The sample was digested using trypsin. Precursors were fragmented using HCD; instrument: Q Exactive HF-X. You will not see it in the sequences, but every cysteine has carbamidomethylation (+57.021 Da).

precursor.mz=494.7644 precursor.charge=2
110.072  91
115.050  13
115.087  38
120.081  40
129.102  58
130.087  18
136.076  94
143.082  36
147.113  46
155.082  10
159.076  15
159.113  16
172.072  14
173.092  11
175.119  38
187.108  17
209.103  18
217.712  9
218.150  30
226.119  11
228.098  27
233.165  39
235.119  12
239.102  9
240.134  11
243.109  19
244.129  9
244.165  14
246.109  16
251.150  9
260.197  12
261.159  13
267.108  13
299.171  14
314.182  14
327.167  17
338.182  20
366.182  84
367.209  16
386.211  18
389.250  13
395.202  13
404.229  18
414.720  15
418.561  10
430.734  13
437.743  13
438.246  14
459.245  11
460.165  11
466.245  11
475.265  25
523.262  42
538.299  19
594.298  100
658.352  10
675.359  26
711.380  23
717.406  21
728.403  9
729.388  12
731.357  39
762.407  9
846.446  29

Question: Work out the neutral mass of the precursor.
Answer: 987.514 Da, found by subtracting 1.00728 from the m/z and multiplying the difference by 2.

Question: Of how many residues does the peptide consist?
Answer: Length: 8 residues.

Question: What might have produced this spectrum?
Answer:
  AAEK[+114.0429]AWAK (99%)

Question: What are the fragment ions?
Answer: 129.102 -> y1-H2O, 147.113 -> y1, 115.087 -> a2, 143.082 -> b2, 218.150 -> y2, 846.446 -> y6, 475.265 -> y4, 717.406 -> y5, 130.087 -> y1-NH3, 404.229 -> y3, 414.720 -> y6-H2O++, 459.245 -> y7++, 244.129 -> a3

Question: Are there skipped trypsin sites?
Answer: No missed cleavages.

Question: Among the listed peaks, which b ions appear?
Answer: b2.

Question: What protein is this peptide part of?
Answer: Uncharacterized protein (A0A0F7SJV4), residues 145 to 152.

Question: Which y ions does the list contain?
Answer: y1, y2, y3, y4, y5, y6 and y7.